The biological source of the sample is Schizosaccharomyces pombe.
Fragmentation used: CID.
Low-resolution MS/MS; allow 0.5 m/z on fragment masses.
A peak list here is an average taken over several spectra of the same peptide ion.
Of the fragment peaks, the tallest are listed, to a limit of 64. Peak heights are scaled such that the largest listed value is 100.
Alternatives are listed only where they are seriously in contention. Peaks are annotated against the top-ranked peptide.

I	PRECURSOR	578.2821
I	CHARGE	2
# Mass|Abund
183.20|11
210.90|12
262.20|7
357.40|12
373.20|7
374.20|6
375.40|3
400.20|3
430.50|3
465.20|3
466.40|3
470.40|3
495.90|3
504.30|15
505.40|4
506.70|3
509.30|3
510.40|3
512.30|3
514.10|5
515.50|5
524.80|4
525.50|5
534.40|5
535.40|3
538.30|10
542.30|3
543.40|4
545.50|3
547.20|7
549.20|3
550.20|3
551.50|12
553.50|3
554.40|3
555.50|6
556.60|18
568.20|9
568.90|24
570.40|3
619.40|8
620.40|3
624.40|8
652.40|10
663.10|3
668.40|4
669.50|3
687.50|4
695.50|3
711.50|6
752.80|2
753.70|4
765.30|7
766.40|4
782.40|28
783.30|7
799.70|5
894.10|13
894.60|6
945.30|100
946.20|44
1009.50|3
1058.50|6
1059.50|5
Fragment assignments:
262.20 → y2 +DK
504.30 → y4 +LE
619.40 → y5 +D
782.40 → y6 +Y
945.30 → y7 +Y
1058.50 → y8 +I
210.90 → b2 +PI
652.40 → b5 +YYD
894.60 → b7 +LE
1009.50 → b8 +D
373.20 → y3-H2O
183.20 → a2
509.30 → a4
624.40 → a5
505.40 → y4 M+1
620.40 → y5 M+1
783.30 → y6 M+1
946.20 → y7 M+1
Match: PIYYDLEDK, probability 0.99
PTMs: none
Formula: C54H78N10O18
Calculated monoisotopic mass: 1154.5496 Da
Intensity explained: 53%
Protein: Probable serine hydroxymethyltransferase, cytosolic (SPAC24C9.12c, O13972)